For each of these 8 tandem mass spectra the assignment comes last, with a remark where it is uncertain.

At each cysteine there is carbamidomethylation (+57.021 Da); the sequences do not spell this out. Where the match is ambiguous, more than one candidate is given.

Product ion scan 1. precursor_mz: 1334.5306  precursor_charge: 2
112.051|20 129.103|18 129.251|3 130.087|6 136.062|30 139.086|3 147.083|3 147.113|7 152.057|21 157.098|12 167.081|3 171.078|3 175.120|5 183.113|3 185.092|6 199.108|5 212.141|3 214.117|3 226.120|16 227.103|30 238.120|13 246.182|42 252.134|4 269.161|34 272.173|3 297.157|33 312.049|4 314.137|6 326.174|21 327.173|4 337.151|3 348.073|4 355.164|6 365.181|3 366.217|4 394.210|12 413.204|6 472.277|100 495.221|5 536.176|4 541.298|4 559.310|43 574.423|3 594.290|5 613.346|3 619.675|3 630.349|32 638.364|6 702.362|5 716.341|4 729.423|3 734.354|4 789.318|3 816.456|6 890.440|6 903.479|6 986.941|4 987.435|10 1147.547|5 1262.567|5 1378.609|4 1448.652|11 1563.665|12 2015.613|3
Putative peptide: no peptide assigned

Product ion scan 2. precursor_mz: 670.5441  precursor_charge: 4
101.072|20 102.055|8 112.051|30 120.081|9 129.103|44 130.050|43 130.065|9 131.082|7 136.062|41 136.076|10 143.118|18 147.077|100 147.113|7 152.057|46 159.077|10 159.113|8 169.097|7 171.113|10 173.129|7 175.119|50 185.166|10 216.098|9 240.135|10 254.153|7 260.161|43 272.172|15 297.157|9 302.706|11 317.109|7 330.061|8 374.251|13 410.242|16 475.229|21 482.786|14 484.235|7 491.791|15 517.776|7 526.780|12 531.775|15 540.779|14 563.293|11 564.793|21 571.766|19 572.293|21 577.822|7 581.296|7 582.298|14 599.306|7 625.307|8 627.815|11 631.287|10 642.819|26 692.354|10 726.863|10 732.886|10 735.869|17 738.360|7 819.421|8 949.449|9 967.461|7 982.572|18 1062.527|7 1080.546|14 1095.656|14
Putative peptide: not identified

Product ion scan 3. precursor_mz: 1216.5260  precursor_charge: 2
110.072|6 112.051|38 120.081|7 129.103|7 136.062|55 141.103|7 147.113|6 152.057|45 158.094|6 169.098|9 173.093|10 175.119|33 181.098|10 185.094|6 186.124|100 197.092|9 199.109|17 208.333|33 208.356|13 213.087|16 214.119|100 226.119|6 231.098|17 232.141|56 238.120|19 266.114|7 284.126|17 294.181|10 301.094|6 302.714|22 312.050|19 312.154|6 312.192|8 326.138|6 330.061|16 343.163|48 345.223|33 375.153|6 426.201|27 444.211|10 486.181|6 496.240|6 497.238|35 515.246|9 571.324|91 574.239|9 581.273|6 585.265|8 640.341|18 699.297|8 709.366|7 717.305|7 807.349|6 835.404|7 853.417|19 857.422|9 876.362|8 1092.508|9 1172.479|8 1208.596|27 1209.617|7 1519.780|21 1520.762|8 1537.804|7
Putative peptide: NVETASDPTIVQQGSS[Phospho]S[Phospho]PELGR
Estimated confidence: toss-up
Alternative assignments: NVETASDPTIVQQGS[Phospho]SS[Phospho]PELGR [long shot]; NVETASDPT[Phospho]IVQQGSSS[Phospho]PELGR [long shot]
The fragments leave the site open.
What each peak is for the first candidate: 175.12 -> y_1, 232.14 -> y_2, 345.22 -> y_3, 571.32 -> y_5, 214.12 -> b_2, 343.16 -> b_3, 444.21 -> b_4, 515.25 -> b_5, 717.31 -> b_7, 158.09 -> y_1-NH3, 640.34 -> y_6-H3PO4, 807.35 -> y_7-H3PO4, 197.09 -> b_2-NH3, 326.14 -> b_3-NH3, 426.20 -> b_4-H2O, 497.24 -> b_5-H2O, 699.30 -> b_7-H2O, 186.12 -> a_2, 173.09 -> internal TA, 181.10 -> internal PT-H2O, 185.09 -> internal DP-CO, 199.11 -> internal PT, 213.09 -> internal DP, 231.10 -> internal ET, 294.18 -> internal PTI-H2O, 312.19 -> internal PTI, 375.15 -> internal TASD

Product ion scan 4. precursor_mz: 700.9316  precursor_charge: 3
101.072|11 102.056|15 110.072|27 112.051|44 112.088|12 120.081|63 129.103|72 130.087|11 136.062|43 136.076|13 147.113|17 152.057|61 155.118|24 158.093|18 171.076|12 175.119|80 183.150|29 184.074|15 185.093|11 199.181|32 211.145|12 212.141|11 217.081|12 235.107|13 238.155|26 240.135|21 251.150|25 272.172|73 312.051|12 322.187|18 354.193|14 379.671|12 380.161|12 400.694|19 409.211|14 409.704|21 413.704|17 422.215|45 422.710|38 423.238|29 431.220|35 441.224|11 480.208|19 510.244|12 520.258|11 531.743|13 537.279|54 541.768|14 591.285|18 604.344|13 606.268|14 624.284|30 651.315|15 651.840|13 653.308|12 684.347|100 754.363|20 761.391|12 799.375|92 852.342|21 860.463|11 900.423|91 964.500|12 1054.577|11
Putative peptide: S[Phospho]RQSS[Phospho]NTS[Phospho]LTDFNTFR
Estimated confidence: long shot
Alternative assignments: S[Phospho]RQSSNT[Phospho]S[Phospho]LTDFNTFR [long shot]; SRQS[Phospho]S[Phospho]NTS[Phospho]LTDFNTFR [long shot]; S[Phospho]RQSS[Phospho]NT[Phospho]SLTDFNTFR [long shot]
The fragments leave the site open.
What each peak is for the first candidate: 175.12 -> y_1, 322.19 -> y_2, 423.24 -> y_3, 537.28 -> y_4, 684.35 -> y_5, 799.38 -> y_6, 900.42 -> y_7, 158.09 -> y_1-NH3, 520.26 -> y_4-NH3, 541.77 -> y_9-H3PO4++, 354.19 -> b_3-H3PO4, 441.22 -> b_4-H3PO4, 101.07 -> imm(Q), 112.09 -> imm(R-NH3), 120.08 -> imm(F)

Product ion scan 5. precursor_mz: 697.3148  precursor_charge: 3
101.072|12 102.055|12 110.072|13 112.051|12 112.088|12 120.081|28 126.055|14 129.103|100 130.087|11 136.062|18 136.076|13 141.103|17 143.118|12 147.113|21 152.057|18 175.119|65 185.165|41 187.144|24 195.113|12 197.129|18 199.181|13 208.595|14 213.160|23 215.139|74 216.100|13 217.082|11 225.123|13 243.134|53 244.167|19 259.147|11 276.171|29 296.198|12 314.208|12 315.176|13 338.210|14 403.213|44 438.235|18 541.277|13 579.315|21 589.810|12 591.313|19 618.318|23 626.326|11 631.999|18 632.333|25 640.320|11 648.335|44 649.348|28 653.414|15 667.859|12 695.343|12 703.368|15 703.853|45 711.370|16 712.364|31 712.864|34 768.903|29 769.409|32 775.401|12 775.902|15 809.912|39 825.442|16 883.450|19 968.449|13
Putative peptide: KFS[Phospho]QSVGPGAVRPES[Phospho]PMR
Estimated confidence: near certain
Alternative assignments: none in contention
Mass error: +0.4 ppm
What each peak is: 175.12 -> y_1, 403.21 -> y_3, 276.17 -> b_2, 968.45 -> b_9, 541.28 -> y_10-H3PO4++, 589.81 -> y_11-H3PO4++, 618.32 -> y_12-H3PO4++, 667.86 -> y_13-H3PO4++, 711.37 -> y_14-H3PO4++, 775.40 -> y_15-H3PO4++, 259.15 -> b_2-NH3, 101.07 -> imm(Q), 102.06 -> imm(E), 112.09 -> imm(R-NH3), 120.08 -> imm(F), 775.90 -> y_15-H3PO4++ 13C

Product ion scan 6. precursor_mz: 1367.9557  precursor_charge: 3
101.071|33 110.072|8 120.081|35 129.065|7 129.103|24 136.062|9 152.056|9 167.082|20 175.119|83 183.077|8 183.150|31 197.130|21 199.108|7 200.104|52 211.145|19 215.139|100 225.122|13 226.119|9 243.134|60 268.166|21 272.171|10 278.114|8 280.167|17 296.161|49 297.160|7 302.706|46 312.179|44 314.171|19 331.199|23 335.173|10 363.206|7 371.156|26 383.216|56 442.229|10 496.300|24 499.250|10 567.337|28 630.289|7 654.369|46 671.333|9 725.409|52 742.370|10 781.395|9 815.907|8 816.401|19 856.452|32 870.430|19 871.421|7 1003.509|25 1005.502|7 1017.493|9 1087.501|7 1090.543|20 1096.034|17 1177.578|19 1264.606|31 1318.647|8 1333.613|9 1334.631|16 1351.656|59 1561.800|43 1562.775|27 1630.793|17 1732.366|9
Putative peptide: unidentified

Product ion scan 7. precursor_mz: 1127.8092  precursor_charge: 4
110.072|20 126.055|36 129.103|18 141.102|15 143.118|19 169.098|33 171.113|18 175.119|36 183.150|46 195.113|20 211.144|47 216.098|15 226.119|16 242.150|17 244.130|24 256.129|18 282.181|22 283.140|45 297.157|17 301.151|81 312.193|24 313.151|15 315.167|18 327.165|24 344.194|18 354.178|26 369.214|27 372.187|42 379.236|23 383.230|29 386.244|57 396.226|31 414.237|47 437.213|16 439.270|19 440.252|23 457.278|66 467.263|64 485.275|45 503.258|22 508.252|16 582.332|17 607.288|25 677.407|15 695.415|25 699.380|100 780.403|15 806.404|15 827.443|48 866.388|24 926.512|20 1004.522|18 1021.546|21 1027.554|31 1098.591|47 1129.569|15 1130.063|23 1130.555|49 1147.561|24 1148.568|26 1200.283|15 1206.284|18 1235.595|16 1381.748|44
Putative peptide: no reliable match

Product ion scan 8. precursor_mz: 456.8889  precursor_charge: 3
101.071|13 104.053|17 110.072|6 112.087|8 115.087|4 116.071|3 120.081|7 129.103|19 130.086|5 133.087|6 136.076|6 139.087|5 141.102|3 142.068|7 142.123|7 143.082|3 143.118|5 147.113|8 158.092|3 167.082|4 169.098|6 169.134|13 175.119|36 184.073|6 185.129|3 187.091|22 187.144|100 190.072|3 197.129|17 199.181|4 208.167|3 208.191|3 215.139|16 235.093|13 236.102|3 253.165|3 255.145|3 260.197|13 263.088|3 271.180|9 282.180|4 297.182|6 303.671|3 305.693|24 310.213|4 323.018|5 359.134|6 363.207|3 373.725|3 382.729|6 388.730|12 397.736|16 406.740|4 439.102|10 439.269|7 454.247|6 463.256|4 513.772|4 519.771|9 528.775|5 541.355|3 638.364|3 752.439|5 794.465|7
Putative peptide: TIMMPSS[Phospho]PIRR
Estimated confidence: very likely
Alternative assignments: TIMMPS[Phospho]SPIRR [long shot]
The fragments leave the site open.
Mass error: -0.4 ppm
What each peak is for the first candidate: 175.12 -> y_1, 541.36 -> y_4, 271.18 -> y_4++, 215.14 -> b_2, 158.09 -> y_1-NH3, 305.69 -> y_5-H3PO4++, 794.47 -> y_7-H3PO4, 397.74 -> y_7-H3PO4++, 463.26 -> y_8-H3PO4++, 528.78 -> y_9-H3PO4++, 197.13 -> b_2-H2O, 187.14 -> a_2, 235.09 -> internal MM-CO, 263.09 -> internal MM, 104.05 -> imm(M), 112.09 -> imm(R-NH3)

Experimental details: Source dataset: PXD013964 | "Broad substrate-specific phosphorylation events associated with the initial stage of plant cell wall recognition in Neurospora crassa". Taxon: Neurospora crassa. The instrument in this experiment was Q Exactive.